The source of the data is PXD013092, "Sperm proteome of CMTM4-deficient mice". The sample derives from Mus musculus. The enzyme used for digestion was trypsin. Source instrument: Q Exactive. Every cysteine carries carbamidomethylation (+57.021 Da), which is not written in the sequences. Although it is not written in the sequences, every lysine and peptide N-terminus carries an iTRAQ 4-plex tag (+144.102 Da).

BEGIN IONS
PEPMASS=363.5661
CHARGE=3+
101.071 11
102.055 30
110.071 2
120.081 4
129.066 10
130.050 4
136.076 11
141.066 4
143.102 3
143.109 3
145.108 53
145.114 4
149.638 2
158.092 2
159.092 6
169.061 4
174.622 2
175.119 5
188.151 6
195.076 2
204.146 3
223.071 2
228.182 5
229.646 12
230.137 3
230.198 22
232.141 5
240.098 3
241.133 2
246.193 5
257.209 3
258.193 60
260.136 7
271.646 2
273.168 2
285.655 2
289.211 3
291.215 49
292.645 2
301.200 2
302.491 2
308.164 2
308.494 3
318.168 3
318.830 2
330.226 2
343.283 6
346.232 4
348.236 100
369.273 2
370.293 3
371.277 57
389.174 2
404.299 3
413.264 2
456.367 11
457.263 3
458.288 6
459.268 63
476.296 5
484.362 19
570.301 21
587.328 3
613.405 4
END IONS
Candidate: ILLEQGK
ID confidence: 90%
Modifications: only the fixed ones; Calculated monoisotopic mass: 1087.6845 Da; Mass error: -7.3 ppm; Backbone bonds with an ion: 6 of 6; Observed mass: 1087.676 Da; Order not shown by the fragments: none
Ions assigned: 101.07 is imm(Q); 102.06 is imm(E); 145.11 is cleaved tag; 174.62 is y2 2+; 230.14 is y3-NH3 2+; 230.20 is a1; 258.19 is b1; 291.22 is y1; 330.23 is y2-H2O; 343.28 is a2; 348.24 is y2; 371.28 is b2; 456.37 is a3; 458.29 is y3-H2O; 459.27 is y3-NH3; 476.30 is y3; 484.36 is b3; 587.33 is y4-H2O; 613.41 is b4